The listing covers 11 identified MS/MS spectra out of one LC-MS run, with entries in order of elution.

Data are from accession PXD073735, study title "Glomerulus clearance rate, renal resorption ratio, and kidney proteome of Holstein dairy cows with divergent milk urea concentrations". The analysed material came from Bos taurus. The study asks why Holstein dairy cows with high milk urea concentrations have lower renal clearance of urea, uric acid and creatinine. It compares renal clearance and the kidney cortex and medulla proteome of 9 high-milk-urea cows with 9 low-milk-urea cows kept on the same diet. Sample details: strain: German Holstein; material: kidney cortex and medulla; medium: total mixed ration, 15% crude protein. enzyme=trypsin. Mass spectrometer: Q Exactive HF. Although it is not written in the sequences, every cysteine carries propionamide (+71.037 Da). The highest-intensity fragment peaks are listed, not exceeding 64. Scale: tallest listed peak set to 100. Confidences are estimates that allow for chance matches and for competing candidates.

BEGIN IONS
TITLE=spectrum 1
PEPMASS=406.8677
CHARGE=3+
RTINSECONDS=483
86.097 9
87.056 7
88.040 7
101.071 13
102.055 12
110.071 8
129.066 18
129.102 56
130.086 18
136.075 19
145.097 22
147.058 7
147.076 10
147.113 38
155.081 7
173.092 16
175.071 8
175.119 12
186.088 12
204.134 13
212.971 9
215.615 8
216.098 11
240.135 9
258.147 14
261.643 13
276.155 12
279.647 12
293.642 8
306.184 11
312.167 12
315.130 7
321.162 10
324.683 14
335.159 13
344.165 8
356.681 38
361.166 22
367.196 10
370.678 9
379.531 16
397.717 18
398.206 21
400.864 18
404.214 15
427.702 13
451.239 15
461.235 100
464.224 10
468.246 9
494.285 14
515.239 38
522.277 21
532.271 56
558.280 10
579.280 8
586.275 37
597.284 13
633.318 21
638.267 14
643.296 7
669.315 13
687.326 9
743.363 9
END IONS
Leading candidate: RM(ox)GPGATAGGAEK
Estimated probability: 99%
Calculated monoisotopic mass: 1217.5823 Da
Precursor mass error: -0.8 ppm
Matched intensity: 64%
Annotated peaks: 461.235 [y5], 129.102 [y1-H2O], 532.271 [y6], 515.239 [b5], 147.113 [y1], 586.275 [b6], 361.166 [b3], 145.097 [int(AT-CO)], 522.277 [b6-CH4SO], 633.318 [y7], 130.086 [y1-NH3], 400.864 [p-H2O^3], 129.066 [int(GA)], 173.092 [int(AT)], 451.239 [b5-CH4SO], 404.214 [y4], 258.147 [y2-H2O], 669.315 [b7-H2O], 335.159 [b7-H2O^2], 101.071 [int(GA-CO)], 427.702 [b10-H2O^2], 102.055 [Imm-E], 186.088 [int(AGG)], 276.155 [y2], 558.280 [a6], 743.363 [y9-H2O], 687.326 [b7], 370.678 [b8-H2O^2], 344.165 [b7^2], 293.642 [b6^2], 315.130 [int(GGAE)], 155.081 [int(GP)]

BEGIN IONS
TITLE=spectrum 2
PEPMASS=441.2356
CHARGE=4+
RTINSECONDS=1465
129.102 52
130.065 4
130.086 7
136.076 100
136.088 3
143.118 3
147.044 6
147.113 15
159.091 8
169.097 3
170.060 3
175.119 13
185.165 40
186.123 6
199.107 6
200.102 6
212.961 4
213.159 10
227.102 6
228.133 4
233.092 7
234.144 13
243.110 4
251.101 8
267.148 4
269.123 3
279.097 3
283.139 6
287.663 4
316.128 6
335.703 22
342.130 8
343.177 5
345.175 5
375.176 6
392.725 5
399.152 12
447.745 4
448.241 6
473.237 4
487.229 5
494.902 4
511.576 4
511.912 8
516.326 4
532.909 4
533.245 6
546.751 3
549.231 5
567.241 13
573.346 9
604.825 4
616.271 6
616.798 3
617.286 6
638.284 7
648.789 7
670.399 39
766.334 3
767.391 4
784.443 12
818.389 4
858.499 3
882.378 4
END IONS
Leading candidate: VIPEDGPAAQNPGNVKR
Estimated probability: 90%
Calculated monoisotopic mass: 1760.9169 Da
Precursor mass error: -2.1 ppm
Matched intensity: 33%
Annotated peaks: 185.165 [a2], 670.399 [y6], 335.703 [y6^2], 567.241 [int(PEDGPA)], 175.119 [y1], 784.443 [y7], 399.152 [int(PEDG)], 213.159 [b2], 573.346 [y5], 342.130 [int(PED)], 448.241 [y8-NH3^2], 392.725 [y7^2], 516.326 [y4], 604.825 [y12^2], 269.123 [int(NPG)]

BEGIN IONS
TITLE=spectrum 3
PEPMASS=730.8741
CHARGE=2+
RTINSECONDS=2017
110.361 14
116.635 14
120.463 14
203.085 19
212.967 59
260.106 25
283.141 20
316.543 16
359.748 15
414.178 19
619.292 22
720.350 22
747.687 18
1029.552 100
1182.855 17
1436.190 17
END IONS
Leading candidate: MAGATPLVTAGSQEK
Estimated probability: 90%
Calculated monoisotopic mass: 1459.7341 Da
Precursor mass error: -0.3 ppm
Matched intensity: 45%
Annotated peaks: 1029.552 [y10], 260.106 [b3], 720.350 [y7], 414.178 [b5-H2O], 203.085 [b2]

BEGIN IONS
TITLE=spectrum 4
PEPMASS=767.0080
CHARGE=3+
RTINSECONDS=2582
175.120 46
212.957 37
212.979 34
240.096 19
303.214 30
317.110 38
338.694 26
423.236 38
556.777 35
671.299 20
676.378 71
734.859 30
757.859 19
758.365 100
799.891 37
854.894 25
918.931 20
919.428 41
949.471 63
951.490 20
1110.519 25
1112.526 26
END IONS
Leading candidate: SGGDEQQELQDYGSEPFEKR
Estimated probability: 90%
Calculated monoisotopic mass: 2298.0036 Da
Precursor mass error: -0.6 ppm
Matched intensity: 56%
Annotated peaks: 676.378 [y5], 949.471 [y8], 175.120 [y1], 919.428 [y15-NH3^2 iso1], 317.110 [b4], 556.777 [y9^2], 303.214 [y2], 734.859 [y12^2], 338.694 [y5^2], 1112.526 [y9], 854.894 [y14-NH3^2], 918.931 [y15-NH3^2]

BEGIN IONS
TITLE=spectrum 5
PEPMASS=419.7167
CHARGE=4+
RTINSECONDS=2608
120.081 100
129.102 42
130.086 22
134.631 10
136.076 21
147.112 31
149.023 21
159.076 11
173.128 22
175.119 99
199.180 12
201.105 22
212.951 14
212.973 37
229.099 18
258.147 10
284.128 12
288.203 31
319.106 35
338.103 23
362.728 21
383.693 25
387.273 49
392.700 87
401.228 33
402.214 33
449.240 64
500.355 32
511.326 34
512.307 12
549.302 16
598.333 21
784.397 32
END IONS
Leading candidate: GNM(ox)LFSLIGEGHKEK
Estimated probability: 90%
Calculated monoisotopic mass: 1674.8399 Da
Precursor mass error: -1.3 ppm
Matched intensity: 46%
Annotated peaks: 120.081 [Imm-F], 392.700 [y7^2], 449.240 [y8^2], 129.102 [y1-H2O], 319.106 [b3], 784.397 [y7], 147.112 [y1], 383.693 [y7-H2O^2], 130.086 [y1-NH3], 598.333 [y5], 549.302 [y10^2], 258.147 [y2-H2O]

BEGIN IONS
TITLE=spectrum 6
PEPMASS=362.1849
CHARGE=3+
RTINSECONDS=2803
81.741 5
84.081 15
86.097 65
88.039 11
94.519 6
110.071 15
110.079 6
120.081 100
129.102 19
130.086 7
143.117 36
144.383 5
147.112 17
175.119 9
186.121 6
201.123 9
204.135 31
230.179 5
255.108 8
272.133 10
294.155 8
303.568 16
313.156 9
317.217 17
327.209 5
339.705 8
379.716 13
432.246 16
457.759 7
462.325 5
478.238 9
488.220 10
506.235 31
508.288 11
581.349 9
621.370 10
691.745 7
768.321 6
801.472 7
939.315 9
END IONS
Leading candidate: DRFSFDLGK
Estimated probability: 99%
Calculated monoisotopic mass: 1083.5349 Da
Precursor mass error: -1.9 ppm
Matched intensity: 63%
Annotated peaks: 120.081 [Imm-F], 86.097 [Imm-L/I], 506.235 [b4], 204.135 [y2], 129.102 [y1-H2O], 317.217 [y3], 147.112 [y1], 432.246 [y4], 84.081 [Imm-K-NH3], 88.039 [a1], 272.133 [b2], 488.220 [b4-H2O], 478.238 [a4], 255.108 [b2-NH3], 130.086 [y1-NH3], 186.121 [y2-H2O], 768.321 [b6]

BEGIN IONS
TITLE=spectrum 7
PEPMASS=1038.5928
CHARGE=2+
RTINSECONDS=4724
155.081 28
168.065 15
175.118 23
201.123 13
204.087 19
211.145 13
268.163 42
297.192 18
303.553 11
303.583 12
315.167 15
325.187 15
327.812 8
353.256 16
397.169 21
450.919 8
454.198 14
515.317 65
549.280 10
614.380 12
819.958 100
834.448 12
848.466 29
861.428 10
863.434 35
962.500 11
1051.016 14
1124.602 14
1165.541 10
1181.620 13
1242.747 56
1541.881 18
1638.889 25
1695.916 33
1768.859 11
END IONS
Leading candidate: GPLIGPPSDPVTFAIVPTGIK
Estimated probability: 90%
Calculated monoisotopic mass: 2075.1667 Da
Precursor mass error: +2.1 ppm
Matched intensity: 61%
Annotated peaks: 819.958 [y16^2], 515.317 [y5], 1242.747 [y12], 268.163 [b3], 1695.916 [y17], 848.466 [y17^2], 155.081 [b2], 1638.889 [y16], 397.169 [int(PPSD)], 1541.881 [y15], 201.123 [int(VT)], 211.145 [int(PL)], 834.448 [b9], 614.380 [y6]

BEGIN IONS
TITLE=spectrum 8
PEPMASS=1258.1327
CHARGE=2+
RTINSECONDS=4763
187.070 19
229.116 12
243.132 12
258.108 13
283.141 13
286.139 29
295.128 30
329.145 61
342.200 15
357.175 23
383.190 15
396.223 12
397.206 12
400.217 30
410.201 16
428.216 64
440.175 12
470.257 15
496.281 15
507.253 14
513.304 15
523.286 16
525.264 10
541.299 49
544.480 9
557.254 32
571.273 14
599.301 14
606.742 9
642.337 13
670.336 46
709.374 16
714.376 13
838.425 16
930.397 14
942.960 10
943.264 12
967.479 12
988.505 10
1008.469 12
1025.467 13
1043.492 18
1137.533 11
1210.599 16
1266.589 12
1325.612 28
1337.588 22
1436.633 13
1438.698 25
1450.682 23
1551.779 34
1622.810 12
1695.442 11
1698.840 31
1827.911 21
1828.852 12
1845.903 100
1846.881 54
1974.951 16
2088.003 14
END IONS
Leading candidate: AAGEVIEPANLLAEEKDEDLLFE
Estimated probability: 90%
Calculated monoisotopic mass: 2514.2377 Da
Precursor mass error: +5.2 ppm
Matched intensity: 58%
Annotated peaks: 1845.903 [y16], 428.216 [b5], 329.145 [b4], 541.299 [b6], 670.336 [b7], 400.217 [a5], 295.128 [y2], 286.139 [int(GEV)], 1450.682 [y12], 357.175 [int(AGEV)], 1337.588 [y11], 1827.911 [y16-H2O], 187.070 [int(GE)], 410.201 [b5-H2O], 838.425 [b9], 523.286 [b6-H2O], 1974.951 [y17], 513.304 [a6], 342.200 [int(EVI)], 2088.003 [y18], 258.108 [int(AGE)], 283.141 [int(PAN)], 1828.852 [y16-NH3], 243.132 [int(IE)], 396.223 [int(PANL)], 1008.469 [y8], 229.116 [int(EV)], 1266.589 [y10], 1137.533 [y9]

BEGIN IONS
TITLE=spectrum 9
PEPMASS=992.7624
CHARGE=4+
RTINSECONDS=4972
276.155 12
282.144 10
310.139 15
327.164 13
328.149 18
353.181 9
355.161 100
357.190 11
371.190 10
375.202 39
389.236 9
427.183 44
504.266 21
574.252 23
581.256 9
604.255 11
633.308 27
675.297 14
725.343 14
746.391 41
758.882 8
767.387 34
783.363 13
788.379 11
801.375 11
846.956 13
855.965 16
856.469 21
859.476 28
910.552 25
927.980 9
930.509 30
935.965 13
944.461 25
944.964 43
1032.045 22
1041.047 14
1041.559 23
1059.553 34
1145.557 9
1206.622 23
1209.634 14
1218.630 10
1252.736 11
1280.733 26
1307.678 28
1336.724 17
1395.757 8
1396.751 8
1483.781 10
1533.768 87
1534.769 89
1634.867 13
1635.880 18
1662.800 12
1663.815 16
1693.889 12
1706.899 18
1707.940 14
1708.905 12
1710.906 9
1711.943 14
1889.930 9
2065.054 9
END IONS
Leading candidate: QVFPDVDPGYLRPLIPTTAPQEPETFEAIIEDIEK
Estimated probability: 90%
Calculated monoisotopic mass: 3967.0143 Da
Precursor mass error: +1.6 ppm
Matched intensity: 72%
Annotated peaks: 355.161 [int(PQE)], 1534.769 [y13 iso1], 1533.768 [y13], 427.183 [int(PDVD)], 944.964 [y16^2 iso1], 746.391 [y6], 375.202 [b3], 1059.553 [y9], 767.387 [y13^2], 930.509 [y8], 859.476 [y7], 1307.678 [y11], 633.308 [y5], 944.461 [y16^2], 1206.622 [y10], 1032.045 [b19-H2O^2], 856.469 [b15^2 iso1], 504.266 [y4], 328.149 [int(PET)], 855.965 [b15^2], 1663.815 [y14 iso1], 310.139 [int(PET-H2O)], 1041.047 [b19^2], 675.297 [int(PETFEA)], 846.956 [b15-H2O^2], 783.363 [b7-H2O], 1662.800 [y14], 276.155 [y2], 1693.889 [b15-NH3], 357.190 [b3-H2O], 801.375 [b7], 371.190 [int(PTTA)], 1710.906 [b15], 581.256 [int(PQEPE)], 389.236 [y3], 758.882 [y13-NH3^2]

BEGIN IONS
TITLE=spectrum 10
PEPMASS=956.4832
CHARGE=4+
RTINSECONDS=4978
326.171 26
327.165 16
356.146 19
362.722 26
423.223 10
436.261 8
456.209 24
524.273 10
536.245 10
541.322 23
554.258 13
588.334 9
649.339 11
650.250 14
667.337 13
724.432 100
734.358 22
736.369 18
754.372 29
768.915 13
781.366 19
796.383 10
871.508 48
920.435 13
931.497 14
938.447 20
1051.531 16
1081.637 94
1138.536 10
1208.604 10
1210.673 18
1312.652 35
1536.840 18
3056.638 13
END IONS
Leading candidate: DHTVTLSPSLFNPEEFM(ox)PLDPTQEPIFPPELLR
Estimated probability: 90%
Calculated monoisotopic mass: 3821.8862 Da
Precursor mass error: +4.6 ppm
Matched intensity: 88%
Annotated peaks: 724.432 [y6], 1081.637 [y9], 871.508 [y7], 1312.652 [b12], 754.372 [b7], 362.722 [y6^2], 326.171 [int(PLD)], 456.209 [int(PTQE)], 541.322 [y9^2], 938.447 [b9], 356.146 [int(PEE)], 736.369 [b7-H2O], 1210.673 [y10], 1536.840 [y13], 327.165 [int(PTQ)], 1051.531 [b10], 931.497 [y16^2], 650.250 [int(PEEFM(ox))], 554.258 [b5], 920.435 [b9-H2O], 667.337 [b6], 768.915 [y13^2], 649.339 [b6-H2O], 524.273 [int(PLDPT)], 536.245 [b5-H2O], 423.223 [int(PLDP)], 436.261 [y7^2]

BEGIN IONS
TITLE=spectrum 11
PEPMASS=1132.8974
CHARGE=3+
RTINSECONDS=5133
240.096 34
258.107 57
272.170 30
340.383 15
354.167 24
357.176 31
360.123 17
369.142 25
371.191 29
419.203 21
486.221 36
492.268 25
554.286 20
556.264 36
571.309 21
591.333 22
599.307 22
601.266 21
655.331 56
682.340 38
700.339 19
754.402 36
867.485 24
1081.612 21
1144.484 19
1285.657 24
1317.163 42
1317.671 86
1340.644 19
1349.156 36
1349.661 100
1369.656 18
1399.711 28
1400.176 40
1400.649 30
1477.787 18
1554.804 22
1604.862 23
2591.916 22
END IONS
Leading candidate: VEQELTPDM(ox)LQEWLDELTETLLVVHM(ox)PR
Estimated probability: 90%
Calculated monoisotopic mass: 3395.6629 Da
Precursor mass error: +2.2 ppm
Matched intensity: 70%
Annotated peaks: 1349.661 [y22^2 iso1], 1317.671 [y22-CH4SO^2 iso1], 655.331 [y5], 1317.163 [y22-CH4SO^2], 682.340 [b6-H2O], 486.221 [b4], 754.402 [y6], 556.264 [y4], 1349.156 [y22^2], 357.176 [b3], 272.170 [y2], 371.191 [int(QEL)], 1399.711 [y23^2], 492.268 [y4-CH4SO], 867.485 [y7], 1604.862 [y14-CH4SO], 591.333 [y5-CH4SO], 599.307 [b5], 1081.612 [y9], 571.309 [a5], 601.266 [int(PDM(ox)LQ)], 419.203 [y3], 700.339 [b6], 1340.644 [y22-NH3^2], 360.123 [int(PDM(ox))]